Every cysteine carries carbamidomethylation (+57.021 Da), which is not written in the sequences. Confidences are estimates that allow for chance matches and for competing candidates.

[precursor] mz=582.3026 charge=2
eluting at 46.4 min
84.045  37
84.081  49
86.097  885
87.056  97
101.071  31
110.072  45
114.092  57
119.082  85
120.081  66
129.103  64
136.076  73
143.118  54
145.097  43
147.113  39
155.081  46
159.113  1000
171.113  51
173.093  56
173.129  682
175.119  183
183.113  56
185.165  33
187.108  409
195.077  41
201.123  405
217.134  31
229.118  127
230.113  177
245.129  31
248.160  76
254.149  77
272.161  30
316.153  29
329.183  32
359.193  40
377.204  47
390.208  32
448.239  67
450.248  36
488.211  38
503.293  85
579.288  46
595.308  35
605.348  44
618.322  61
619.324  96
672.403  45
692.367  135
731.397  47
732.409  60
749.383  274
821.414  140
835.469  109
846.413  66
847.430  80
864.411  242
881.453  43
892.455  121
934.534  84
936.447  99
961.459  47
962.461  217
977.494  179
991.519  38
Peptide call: SVIDGPFAETK 0.99
Modifications: none; Elemental formula: C52H82N12O18; Monoisotopic mass: 1162.5870 Da; Bond coverage: 9 of 10; Organism: Myxococcus xanthus; Precursor neutral mass: 1162.591 Da; Order taken from the database: S1-V2
Labelled peaks:
| m/z | ion |
|---|---|
| 159.11 | a2 |
| 86.10 | immonium L/I |
| 187.11 | b2 |
| 201.12 | internal ID-CO |
| 749.38 | y7 |
| 864.41 | y8 |
| 977.49 | y9 |
| 692.37 | y6 |
| 229.12 | internal ID |
| 248.16 | y2 |
| 448.24 | y4 |
| 120.08 | immonium F |
| 129.10 | y1-H2O |
| 84.08 | immonium K-NH3 |
| 377.20 | y3 |
| 155.08 | internal GP |
| 359.19 | y3-H2O |
| 147.11 | y1 |
| 84.05 | immonium E-H2O |
| 595.31 | y5 |
| 245.13 | internal PF |
| 217.13 | internal PF-CO |

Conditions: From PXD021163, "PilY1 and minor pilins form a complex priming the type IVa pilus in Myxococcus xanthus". Species: Myxococcus xanthus DK 1622. Sample details: strain: DK1622 derivative. Peptides were generated by digestion with trypsin. Acquired on Q Exactive.